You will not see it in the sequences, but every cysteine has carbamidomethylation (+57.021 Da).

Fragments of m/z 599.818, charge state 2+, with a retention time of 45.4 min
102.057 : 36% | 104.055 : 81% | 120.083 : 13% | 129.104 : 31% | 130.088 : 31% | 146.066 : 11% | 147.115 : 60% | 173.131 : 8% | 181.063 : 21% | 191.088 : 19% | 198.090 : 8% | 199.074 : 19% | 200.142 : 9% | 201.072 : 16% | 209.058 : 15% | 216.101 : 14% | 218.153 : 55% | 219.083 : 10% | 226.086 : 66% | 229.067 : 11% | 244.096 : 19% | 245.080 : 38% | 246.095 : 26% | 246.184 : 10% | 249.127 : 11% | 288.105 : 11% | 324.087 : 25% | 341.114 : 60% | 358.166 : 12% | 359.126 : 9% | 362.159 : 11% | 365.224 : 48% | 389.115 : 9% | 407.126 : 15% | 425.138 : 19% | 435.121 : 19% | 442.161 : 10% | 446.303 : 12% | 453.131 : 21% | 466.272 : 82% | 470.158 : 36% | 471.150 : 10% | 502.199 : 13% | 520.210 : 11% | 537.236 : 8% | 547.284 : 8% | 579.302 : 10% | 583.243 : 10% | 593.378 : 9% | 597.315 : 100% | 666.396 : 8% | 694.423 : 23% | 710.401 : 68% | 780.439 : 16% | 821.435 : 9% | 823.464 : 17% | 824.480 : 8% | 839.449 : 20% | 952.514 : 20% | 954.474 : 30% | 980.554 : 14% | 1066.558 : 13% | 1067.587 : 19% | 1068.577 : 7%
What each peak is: 147.115 = y1 +K | 666.396 = y6 | 780.439 = y7 +N | 980.554 = y9 +SL | 1067.587 = y10 +S | 219.083 = b2 +MS | 129.104 = y1-H2O | 130.088 = y1-NH3 | 201.072 = b2-H2O | 288.105 = b3-H2O | 191.088 = a2 | 104.055 = imm. M | 120.083 = imm. F
Likeliest peptide: MSSLNTFSAIK (85%); else other (15%)
Modified residues: none; Chemical formula: C52H87N13O17S; Intensity explained: 22%; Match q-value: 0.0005; From protein: Alpha-acetolactate decarboxylase (budA, A0A7Z8CWG5); Organism: Carnobacterium divergens; Neutral mass: 1197.621 Da; Order not fixed by the main ion series: S3-L4, T6-I10
Looks chimeric with: MNEETFSLVK, charge 2, m/z 599.30; its peaks: 246.095 = b2 | 246.184 = y2 | 446.303 = y4 | 593.378 = y5 | 694.423 = y6 | 823.464 = y7 | 952.514 = y8 | 1066.558 = y9

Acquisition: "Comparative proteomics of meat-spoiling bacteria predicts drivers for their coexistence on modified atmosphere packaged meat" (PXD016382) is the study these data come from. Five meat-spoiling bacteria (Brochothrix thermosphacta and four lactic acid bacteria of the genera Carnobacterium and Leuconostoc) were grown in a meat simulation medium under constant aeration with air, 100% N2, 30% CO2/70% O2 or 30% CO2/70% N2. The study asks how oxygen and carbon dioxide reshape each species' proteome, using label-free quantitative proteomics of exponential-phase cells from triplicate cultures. Sample conditions: material: bacterial cells; medium: meat simulation medium; time: exponential growth phase. Peptides were generated by digestion with trypsin. Spectra were acquired by HCD fragmentation; the instrument was Q Exactive HF-X.